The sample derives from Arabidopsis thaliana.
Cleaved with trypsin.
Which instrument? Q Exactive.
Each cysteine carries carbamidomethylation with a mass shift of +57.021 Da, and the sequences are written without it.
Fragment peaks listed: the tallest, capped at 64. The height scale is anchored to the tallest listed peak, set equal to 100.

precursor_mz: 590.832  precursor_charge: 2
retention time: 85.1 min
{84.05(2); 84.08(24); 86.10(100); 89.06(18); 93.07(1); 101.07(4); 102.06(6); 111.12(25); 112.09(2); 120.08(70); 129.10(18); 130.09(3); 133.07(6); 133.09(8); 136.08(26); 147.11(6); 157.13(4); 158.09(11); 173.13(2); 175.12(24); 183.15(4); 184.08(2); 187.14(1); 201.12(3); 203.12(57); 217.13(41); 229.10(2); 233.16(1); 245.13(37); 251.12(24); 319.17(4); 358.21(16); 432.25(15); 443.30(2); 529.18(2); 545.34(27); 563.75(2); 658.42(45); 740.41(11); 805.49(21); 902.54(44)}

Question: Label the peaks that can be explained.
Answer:
- y1, 175.12
- y3, 319.17
- y4, 432.25
- y5, 545.34
- y6, 658.42
- y7, 805.49
- y8, 902.54
- y1-NH3, 158.09
- a2, 251.12
- LS-CO internal, 173.13
- LS internal, 201.12
- PF-CO internal, 217.13
- MP internal, 229.10
- PF internal, 245.13
- PFL internal, 358.21
- immonium L/I, 86.10
- immonium R-NH3, 112.09
- immonium F, 120.08

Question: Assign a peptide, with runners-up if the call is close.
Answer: FMPFLILSGR
Match confidence: secure